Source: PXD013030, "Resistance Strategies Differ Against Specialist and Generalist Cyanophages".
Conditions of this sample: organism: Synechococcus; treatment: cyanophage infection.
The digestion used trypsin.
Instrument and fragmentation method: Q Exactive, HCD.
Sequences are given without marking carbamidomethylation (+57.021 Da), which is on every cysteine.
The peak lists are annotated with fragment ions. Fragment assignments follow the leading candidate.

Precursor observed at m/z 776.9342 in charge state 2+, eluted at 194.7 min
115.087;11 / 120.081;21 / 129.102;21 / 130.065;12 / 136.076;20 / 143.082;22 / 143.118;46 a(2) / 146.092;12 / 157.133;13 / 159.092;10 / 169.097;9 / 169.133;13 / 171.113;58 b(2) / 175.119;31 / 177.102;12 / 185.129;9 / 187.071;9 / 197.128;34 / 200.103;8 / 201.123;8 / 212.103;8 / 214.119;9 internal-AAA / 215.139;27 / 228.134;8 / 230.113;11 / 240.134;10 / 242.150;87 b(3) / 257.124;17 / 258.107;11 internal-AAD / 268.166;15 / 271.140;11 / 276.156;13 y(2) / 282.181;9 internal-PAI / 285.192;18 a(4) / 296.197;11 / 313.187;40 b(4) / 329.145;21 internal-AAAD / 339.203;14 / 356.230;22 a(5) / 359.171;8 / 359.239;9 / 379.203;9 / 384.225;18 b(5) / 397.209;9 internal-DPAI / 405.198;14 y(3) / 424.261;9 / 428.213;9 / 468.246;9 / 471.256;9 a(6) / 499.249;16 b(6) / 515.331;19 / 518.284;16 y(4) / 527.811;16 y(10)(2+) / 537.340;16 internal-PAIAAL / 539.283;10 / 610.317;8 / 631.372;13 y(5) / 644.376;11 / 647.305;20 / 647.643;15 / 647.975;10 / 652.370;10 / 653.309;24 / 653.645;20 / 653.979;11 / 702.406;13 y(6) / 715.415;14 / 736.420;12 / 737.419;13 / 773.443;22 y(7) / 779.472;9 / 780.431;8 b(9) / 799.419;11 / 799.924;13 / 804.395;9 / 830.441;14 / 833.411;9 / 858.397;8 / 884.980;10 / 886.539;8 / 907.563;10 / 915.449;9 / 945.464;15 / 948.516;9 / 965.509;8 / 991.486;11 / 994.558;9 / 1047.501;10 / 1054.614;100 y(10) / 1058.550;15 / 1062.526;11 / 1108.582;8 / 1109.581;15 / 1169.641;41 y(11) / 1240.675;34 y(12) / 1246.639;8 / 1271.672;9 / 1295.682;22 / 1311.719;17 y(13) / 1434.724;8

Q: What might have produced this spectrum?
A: GLAAADPAIAALIEKE, confident

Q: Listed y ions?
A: y2, y3, y4, y5, y6, y7, y10, y11, y12 and y13.